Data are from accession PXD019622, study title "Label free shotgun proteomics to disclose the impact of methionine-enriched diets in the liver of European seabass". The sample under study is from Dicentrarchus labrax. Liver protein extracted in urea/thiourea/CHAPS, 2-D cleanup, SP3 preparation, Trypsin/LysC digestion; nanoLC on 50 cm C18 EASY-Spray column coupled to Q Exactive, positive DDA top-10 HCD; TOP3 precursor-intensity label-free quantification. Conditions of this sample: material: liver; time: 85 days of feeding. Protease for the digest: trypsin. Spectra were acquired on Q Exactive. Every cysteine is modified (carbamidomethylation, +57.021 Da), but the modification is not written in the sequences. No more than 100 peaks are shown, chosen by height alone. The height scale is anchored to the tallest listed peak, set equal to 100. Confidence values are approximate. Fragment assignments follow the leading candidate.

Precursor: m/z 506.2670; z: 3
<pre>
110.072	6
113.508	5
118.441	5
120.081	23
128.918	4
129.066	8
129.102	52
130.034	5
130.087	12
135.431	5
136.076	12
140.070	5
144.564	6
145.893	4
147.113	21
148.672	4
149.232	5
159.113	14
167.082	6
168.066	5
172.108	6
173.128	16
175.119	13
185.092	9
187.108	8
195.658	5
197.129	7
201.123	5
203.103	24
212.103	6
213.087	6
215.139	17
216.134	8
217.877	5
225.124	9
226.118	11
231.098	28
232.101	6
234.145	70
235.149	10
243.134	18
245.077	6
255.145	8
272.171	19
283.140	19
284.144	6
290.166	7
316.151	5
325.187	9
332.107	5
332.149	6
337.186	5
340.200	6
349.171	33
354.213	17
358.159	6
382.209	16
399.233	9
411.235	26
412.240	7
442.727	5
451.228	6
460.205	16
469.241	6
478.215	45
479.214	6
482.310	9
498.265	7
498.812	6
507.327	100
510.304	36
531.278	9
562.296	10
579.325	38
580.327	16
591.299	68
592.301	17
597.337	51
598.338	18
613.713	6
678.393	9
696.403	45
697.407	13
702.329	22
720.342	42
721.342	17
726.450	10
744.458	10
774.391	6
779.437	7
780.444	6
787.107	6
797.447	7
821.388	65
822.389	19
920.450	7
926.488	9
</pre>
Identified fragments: 147.113 is y1 | 234.145 is y2 | 349.171 is y3 | 478.215 is y4 | 591.299 is y5 | 720.342 is y6 | 821.388 is y7 | 920.450 is y8 | 340.200 is b4 | 411.235 is b5 | 510.304 is b6 | 597.337 is b7 | 696.403 is b8 | 797.447 is b9 | 399.233 is b9++ | 926.488 is b10 | 129.102 is y1-H2O | 130.087 is y1-NH3 | 216.134 is y2-H2O | 332.149 is y3-NH3 | 460.205 is y4-H2O | 231.098 is y4-NH3++ | 702.329 is y6-H2O | 579.325 is b7-H2O | 290.166 is b7-H2O++ | 678.393 is b8-H2O | 779.437 is b9-H2O | 482.310 is a6 | 129.066 is int GA | 159.113 is int VS-CO | 173.128 is int VT-CO | 187.108 is int VS | 201.123 is int VT | 212.103 is int GPG | 215.139 is int EL-CO | 225.124 is int EL-H2O | 226.118 is int PGA | 243.134 is int EL | 245.077 is int ED | 283.140 is int GPGA | 325.187 is int PGAV | 332.107 is int EDS | 358.159 is int LED | 235.149 is y2 13C | 284.144 is int GPGA 13C | 412.240 is b5 13C | 479.214 is y4 13C | 580.327 is b7-H2O 13C | 592.301 is y5 13C | 598.338 is b7 13C | 697.407 is b8 13C | 721.342 is y6 13C | 780.444 is b9-H2O 13C | 822.389 is y7 13C
Possible identities:
1) KGPGAVSVTELEDSK [almost certain]
Chemical formula: C64H109N17O25
Calculated mass: 1515.7781 Da
Backbone bonds with an ion: 11 of 14
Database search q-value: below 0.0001
Observed mass: 1515.779 Da